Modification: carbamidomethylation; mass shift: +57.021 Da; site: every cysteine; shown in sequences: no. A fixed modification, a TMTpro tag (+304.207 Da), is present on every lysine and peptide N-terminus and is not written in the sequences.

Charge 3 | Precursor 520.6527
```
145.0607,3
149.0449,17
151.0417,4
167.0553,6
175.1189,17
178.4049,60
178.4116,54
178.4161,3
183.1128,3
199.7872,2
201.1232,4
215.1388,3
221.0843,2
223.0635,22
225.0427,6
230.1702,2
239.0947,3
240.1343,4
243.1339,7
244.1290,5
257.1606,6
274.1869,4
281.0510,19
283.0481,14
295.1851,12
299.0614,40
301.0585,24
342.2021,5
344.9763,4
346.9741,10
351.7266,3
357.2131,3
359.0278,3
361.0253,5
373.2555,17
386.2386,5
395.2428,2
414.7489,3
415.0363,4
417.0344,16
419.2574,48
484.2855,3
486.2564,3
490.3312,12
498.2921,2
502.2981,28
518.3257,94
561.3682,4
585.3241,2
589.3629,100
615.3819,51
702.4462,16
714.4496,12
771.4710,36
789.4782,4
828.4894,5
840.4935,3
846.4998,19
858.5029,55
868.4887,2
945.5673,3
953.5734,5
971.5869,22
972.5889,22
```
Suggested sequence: NVALSGVLEVVR, 0.99
Formula: C63[13C]7H123N17[15N]2O20
Calculated monoisotopic mass: 1558.9367 Da
Intensity explained: 63%
Cleavages seen: 11 of 11
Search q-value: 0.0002
From protein: E3 ubiquitin-protein ligase TRIM65 (TRIM65, Q6PJ69)
Location: 63-74
Species: Homo sapiens
Residues whose order the peaks leave open: none
Peaks accounted for:
  175.1189 y1
  274.1869 y2
  373.2555 y3
  502.2981 y4
  615.3819 y5
  714.4496 y6
  771.4710 y7
  386.2386 y7++
  858.5029 y8
  971.5869 y9
  419.2574 b1
  518.3257 b2
  589.3629 b3
  702.4462 b4
  789.4782 b5
  846.4998 b6
  945.5673 b7
  257.1606 y2-NH3
  484.2855 y4-H2O
  840.4935 y8-H2O
  953.5734 y9-H2O
  828.4894 b6-H2O
  490.3312 a2
  561.3682 a3
  145.0607 SG internal
  183.1128 LS-H2O internal
  201.1232 LS internal
  215.1388 LE-CO internal
  243.1339 LE internal
  244.1290 SGV internal
  342.2021 VLE internal
  357.2131 LSGV internal
  972.5889 y9 isotope

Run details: organism=Homo sapiens. Conditions of this sample: strain: HCT116; material: cell lysate; extract: soluble fraction after 48-58 °C heat gradient; multiplexed treatments: water control, O-acetyl-ADP-ribose, ADP-ribose, nicotinamide, NAD, AMP (1 mM each). The digestion used trypsin. Recorded with HCD fragmentation (instrument: Orbitrap Fusion Lumos).